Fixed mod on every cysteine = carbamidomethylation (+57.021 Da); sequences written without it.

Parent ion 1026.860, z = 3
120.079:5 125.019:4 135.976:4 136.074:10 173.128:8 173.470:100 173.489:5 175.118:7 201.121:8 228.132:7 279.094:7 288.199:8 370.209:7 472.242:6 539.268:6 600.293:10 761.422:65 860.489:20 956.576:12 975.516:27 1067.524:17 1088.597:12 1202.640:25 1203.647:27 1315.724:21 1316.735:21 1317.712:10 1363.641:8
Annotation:
- y1, 175.118
- y2, 288.199
- y6, 761.422
- y7, 860.489
- y8, 975.516
- y9, 1088.597
- y10, 1202.640
- y11, 1315.724
- b2, 201.121
- b6, 600.293
- b11-H2O, 1067.524
- a2, 173.128
- internal IN, 228.132
- internal YD, 279.094
- Imm-F, 120.079
- Imm-Y, 136.074
- y10 iso1, 1203.647
- y11 iso1, 1316.735
Peptide call: TVAQAEALDSVYDVDSVINLDVPFQTIR
Chance of being right: 90%
Mods: none
Elemental formula: C136H216N34O47
Share of listed intensity explained: 65%
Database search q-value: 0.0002
Protein's organism: Labeo rohita
Order taken from the database: T1-V2, A3-E6, A7-V17, P23-T26

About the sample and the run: The biological source of the sample is Labeo rohita. Cleaved with trypsin. Precursors were fragmented using HCD; instrument: Orbitrap Fusion.